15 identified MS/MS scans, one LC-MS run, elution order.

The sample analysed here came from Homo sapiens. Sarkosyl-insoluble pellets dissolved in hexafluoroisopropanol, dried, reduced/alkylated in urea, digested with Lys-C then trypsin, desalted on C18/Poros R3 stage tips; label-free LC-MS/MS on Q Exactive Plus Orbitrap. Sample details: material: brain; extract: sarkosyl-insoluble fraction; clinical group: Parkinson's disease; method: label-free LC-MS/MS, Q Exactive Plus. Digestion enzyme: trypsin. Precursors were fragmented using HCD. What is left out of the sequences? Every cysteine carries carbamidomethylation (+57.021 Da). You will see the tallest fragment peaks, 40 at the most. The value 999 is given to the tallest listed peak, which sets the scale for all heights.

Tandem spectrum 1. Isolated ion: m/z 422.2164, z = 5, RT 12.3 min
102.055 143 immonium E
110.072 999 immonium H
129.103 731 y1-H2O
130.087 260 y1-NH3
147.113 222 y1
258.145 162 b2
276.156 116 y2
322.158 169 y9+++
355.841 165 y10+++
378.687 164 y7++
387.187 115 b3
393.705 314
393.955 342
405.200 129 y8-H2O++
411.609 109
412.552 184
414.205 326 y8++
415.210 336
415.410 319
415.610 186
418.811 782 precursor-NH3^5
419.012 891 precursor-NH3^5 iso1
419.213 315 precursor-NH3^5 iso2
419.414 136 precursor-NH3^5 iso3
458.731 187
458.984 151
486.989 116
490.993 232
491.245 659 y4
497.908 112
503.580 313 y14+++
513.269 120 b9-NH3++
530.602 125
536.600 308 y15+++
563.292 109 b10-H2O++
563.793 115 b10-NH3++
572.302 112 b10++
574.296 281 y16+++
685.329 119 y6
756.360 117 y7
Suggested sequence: KEELVARSETHAAGHSQEK [confident, 99%]
Chemical formula: C87H143N29O32; Mass error: +0.1 ppm; Share of listed intensity explained: 75%; Backbone bonds with an ion: 12 of 18; Organism: Homo sapiens; Precursor neutral mass: 2106.046 Da

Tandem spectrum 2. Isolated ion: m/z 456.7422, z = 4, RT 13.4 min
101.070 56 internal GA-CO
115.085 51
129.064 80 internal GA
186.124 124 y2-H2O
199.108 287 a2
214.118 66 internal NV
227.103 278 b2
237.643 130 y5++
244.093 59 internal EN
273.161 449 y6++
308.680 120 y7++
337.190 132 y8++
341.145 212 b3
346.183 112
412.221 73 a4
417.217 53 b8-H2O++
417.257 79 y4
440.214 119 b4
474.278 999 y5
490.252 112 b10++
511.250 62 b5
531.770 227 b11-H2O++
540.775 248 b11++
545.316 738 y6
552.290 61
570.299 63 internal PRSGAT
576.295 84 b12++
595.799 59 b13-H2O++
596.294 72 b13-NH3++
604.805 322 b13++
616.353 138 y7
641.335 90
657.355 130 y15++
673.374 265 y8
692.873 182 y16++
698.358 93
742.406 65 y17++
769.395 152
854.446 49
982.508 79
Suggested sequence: PENVAPRSGATAGAAGGRGK [confident, 99%]
Chemical formula: C74H126N28O26; Mass error: -0.1 ppm; Share of listed intensity explained: 90%; Backbone bonds with an ion: 11 of 19; Organism: Homo sapiens; Precursor neutral mass: 1822.940 Da

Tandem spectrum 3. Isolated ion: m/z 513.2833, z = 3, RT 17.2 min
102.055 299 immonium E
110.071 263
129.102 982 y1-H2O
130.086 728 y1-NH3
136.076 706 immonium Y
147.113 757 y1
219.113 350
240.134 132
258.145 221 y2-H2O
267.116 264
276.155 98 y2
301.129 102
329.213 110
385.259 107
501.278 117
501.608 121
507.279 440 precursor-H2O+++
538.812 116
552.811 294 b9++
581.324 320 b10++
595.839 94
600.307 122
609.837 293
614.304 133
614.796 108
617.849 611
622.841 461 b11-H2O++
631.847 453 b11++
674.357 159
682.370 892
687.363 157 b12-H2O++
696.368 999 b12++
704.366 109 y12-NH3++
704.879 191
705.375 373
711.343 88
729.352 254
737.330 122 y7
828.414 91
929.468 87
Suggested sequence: IIRRYVSSEGTEK [fairly confident, 90%]
Chemical formula: C66H112N20O22; Mass error: +1.3 ppm; Share of listed intensity explained: 58%; Backbone bonds with an ion: 5 of 12; Organism: Homo sapiens; Precursor neutral mass: 1536.828 Da

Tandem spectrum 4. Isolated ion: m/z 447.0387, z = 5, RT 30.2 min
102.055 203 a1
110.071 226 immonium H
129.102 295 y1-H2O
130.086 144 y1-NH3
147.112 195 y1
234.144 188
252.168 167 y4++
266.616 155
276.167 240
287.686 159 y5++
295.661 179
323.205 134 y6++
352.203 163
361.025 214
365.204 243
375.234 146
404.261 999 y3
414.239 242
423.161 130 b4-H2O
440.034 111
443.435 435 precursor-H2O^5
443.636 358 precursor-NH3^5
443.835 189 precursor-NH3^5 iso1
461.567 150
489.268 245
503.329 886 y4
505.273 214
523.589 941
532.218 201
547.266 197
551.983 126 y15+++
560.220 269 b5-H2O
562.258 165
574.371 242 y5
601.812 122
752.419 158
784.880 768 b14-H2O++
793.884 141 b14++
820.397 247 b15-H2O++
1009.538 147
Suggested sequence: ESSHHPLQRQLSADAAVTRK [fairly confident, 90%]
Chemical formula: C93H155N33O31; Mass error: +0.2 ppm; Share of listed intensity explained: 59%; Backbone bonds with an ion: 6 of 19; Organism: Homo sapiens; Precursor neutral mass: 2230.157 Da

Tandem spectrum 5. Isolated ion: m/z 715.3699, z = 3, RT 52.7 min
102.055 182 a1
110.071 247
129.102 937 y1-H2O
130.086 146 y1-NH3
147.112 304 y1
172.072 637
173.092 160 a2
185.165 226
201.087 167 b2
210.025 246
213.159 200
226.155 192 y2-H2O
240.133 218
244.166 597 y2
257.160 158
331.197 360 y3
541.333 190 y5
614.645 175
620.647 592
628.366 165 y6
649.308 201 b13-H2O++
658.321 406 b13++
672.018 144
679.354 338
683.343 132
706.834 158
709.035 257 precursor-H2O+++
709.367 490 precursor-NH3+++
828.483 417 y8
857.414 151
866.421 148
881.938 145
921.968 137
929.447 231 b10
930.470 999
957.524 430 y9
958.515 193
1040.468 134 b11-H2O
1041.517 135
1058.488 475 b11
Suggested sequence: EAAAGRNTSAEKELSSPISPK with an M+1 precursor [fairly confident, 90%]
Chemical formula: C89H151N27O34; Share of listed intensity explained: 54%; Backbone bonds with an ion: 10 of 20; Precursor neutral mass: 2143.088 Da (M+1 peak)

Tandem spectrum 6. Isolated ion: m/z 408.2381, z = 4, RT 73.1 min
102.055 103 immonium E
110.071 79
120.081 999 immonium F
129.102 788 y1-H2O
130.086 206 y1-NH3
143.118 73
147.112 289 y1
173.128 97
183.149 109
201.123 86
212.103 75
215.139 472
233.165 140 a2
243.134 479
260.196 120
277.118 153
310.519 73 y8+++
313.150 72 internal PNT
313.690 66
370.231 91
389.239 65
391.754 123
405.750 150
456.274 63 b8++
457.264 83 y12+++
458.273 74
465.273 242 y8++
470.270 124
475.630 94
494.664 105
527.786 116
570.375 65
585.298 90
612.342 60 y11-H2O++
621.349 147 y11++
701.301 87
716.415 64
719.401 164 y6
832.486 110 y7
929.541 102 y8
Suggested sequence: FLKPNTPLESRISK [fairly confident, 90%]
Chemical formula: C74H124N20O21; Mass error: -1.0 ppm; Share of listed intensity explained: 54%; Backbone bonds with an ion: 6 of 13; Organism: Homo sapiens; Precursor neutral mass: 1628.923 Da

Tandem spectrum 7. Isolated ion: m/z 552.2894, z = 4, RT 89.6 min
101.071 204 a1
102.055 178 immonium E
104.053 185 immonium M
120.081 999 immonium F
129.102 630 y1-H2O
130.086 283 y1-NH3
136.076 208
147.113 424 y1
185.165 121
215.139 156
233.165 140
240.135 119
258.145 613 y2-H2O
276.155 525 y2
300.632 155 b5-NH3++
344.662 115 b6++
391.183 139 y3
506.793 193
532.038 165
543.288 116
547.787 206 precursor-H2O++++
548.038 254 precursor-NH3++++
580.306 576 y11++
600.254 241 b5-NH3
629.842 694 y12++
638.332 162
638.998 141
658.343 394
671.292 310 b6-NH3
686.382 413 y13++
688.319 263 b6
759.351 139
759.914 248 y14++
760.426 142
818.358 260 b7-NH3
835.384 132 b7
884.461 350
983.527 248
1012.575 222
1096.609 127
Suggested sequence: QM(ox)RQGAFLVNTARGGLVDEK [fairly confident, 90%]
Chemical formula: C93H156N30O30S; Mass error: -1.8 ppm; Share of listed intensity explained: 72%; Backbone bonds with an ion: 7 of 19; Organism: Homo sapiens; Precursor neutral mass: 2205.128 Da

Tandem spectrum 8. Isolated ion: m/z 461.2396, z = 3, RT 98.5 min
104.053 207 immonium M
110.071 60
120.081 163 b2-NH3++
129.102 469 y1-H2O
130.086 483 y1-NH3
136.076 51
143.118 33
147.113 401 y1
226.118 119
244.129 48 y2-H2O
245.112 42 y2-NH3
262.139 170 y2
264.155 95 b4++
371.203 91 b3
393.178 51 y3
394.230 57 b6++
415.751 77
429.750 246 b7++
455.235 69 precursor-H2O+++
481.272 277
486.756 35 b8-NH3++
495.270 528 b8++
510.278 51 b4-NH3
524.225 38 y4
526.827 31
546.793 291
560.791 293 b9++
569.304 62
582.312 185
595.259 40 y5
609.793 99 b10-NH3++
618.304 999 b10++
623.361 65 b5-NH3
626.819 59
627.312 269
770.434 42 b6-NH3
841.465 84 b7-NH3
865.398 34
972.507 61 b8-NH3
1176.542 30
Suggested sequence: RVDRIFAMMDK [confident, 99%]
Chemical formula: C59H100N18O16S2; Mass error: -2.6 ppm; Share of listed intensity explained: 76%; Backbone bonds with an ion: 7 of 10; Organism: Homo sapiens; Precursor neutral mass: 1380.697 Da

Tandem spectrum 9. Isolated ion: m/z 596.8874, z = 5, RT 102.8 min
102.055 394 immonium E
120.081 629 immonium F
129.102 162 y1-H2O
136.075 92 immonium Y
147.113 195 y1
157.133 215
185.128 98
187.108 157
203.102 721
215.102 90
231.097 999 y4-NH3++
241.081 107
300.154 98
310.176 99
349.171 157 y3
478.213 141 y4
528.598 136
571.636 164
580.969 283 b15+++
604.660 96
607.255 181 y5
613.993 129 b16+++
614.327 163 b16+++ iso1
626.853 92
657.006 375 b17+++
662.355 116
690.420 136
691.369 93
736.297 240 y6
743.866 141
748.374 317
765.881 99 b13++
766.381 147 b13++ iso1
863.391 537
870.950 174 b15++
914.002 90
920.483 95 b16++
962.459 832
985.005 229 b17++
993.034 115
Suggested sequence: VFYREGAQANRHTPLVEFEEEESDK [fairly confident, 90%]
Chemical formula: C130H194N36O45; Mass error: +0.2 ppm; Share of listed intensity explained: 52%; Backbone bonds with an ion: 9 of 24; Organism: Homo sapiens; Precursor neutral mass: 2979.401 Da

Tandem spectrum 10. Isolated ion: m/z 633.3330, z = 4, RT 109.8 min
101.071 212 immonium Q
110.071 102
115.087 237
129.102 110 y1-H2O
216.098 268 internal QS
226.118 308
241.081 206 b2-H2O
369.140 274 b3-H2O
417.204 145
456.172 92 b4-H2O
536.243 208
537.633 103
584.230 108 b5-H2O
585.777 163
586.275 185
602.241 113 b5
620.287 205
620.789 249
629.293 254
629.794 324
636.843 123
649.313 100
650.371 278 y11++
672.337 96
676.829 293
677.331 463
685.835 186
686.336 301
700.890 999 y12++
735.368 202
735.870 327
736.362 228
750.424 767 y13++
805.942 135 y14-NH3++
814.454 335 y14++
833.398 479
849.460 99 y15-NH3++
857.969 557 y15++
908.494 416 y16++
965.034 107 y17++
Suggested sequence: EEQSQITSQVTGQIGWRREGIK [fairly confident, 90%]
Chemical formula: C107H176N34O37; Mass error: +3.7 ppm; Share of listed intensity explained: 49%; Backbone bonds with an ion: 7 of 21; Organism: Homo sapiens; Precursor neutral mass: 2529.303 Da

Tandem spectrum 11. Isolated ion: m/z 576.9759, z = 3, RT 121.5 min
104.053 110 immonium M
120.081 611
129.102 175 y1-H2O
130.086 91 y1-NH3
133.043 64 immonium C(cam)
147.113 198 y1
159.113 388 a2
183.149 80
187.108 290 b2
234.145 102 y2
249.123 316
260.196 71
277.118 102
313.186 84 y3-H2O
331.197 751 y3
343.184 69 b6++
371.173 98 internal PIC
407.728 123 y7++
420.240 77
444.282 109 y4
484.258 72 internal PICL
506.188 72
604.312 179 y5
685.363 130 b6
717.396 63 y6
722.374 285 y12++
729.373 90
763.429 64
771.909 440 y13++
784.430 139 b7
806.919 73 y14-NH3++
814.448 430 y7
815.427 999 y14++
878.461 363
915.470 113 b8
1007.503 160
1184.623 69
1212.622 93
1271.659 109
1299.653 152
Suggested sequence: VSVNERVMPICLPSK [confident, 99%]
Chemical formula: C74H129N21O22S2; Mass error: -0.2 ppm; Share of listed intensity explained: 70%; Backbone bonds with an ion: 12 of 14; Organism: Homo sapiens; Precursor neutral mass: 1727.906 Da

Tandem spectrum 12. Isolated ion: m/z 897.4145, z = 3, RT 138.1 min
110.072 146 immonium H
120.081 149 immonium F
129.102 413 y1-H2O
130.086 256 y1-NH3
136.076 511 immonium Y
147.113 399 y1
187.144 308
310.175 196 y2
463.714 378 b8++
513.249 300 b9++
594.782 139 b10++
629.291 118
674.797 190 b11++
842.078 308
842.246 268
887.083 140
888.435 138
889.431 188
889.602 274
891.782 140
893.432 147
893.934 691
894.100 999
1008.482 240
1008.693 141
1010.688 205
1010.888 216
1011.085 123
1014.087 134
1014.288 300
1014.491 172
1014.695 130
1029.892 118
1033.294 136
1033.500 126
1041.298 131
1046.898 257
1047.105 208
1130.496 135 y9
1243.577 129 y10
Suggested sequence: ASSRSWHNVYCVINNQEMGFYK [fairly confident, 90%]
Chemical formula: C118H172N34O35S2; Mass error: +1.9 ppm; Share of listed intensity explained: 34%; Backbone bonds with an ion: 8 of 21; Organism: Homo sapiens; Precursor neutral mass: 2689.222 Da

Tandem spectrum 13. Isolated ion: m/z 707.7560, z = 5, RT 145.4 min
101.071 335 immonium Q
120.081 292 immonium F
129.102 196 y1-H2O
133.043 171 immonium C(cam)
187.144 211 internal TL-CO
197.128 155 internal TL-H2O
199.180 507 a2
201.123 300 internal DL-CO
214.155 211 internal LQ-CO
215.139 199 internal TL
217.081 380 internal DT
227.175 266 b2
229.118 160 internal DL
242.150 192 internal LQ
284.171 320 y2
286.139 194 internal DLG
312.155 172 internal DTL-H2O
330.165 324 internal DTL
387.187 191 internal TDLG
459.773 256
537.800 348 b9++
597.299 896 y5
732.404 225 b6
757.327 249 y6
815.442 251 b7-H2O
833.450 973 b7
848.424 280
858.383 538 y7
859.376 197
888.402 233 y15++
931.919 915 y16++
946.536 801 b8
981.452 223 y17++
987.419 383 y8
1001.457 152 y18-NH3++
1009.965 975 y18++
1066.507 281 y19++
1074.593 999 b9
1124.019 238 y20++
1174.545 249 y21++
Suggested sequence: LLFRSDTLQITDLGVSGAREEFVETCPSEHK [confident, 99%]
Chemical formula: C153H244N42O52S; Mass error: -0.7 ppm; Share of listed intensity explained: 95%; Backbone bonds with an ion: 17 of 30; Organism: Homo sapiens; Precursor neutral mass: 3533.744 Da

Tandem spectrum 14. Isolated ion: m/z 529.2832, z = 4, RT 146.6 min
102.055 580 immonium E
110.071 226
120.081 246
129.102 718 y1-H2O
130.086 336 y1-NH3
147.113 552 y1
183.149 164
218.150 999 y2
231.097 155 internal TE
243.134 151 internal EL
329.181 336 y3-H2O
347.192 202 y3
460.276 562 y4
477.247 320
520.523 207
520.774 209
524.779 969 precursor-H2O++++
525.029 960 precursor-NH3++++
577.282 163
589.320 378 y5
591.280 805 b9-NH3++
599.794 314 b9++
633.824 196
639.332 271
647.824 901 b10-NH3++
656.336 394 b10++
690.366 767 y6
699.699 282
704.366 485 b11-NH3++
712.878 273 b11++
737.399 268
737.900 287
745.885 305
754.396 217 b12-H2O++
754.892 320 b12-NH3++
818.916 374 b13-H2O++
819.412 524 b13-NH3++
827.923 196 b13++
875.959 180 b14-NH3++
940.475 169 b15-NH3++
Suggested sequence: QQREEELREILTELEAK [confident, 99%]
Chemical formula: C89H152N26O33; Mass error: +1.0 ppm; Share of listed intensity explained: 80%; Backbone bonds with an ion: 8 of 16; Organism: Homo sapiens; Precursor neutral mass: 2113.104 Da

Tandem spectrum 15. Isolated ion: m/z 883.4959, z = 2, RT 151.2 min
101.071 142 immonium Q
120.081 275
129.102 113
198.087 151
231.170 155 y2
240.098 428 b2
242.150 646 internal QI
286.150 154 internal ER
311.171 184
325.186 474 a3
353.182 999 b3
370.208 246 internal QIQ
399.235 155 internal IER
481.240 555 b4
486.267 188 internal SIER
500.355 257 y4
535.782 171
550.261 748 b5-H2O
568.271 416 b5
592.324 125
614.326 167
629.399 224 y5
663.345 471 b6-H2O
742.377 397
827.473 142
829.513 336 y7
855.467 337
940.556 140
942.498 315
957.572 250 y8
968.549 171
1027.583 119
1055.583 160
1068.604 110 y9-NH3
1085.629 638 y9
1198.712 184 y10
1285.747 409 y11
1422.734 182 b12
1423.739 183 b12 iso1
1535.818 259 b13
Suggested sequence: (pyro)-QQIQSIQQSIERLLV [confident, 99%]
Chemical formula: C77H132N22O25; Mass error: +2.2 ppm; Share of listed intensity explained: 75%; Backbone bonds with an ion: 11 of 14; Organism: Homo sapiens; Precursor neutral mass: 1764.977 Da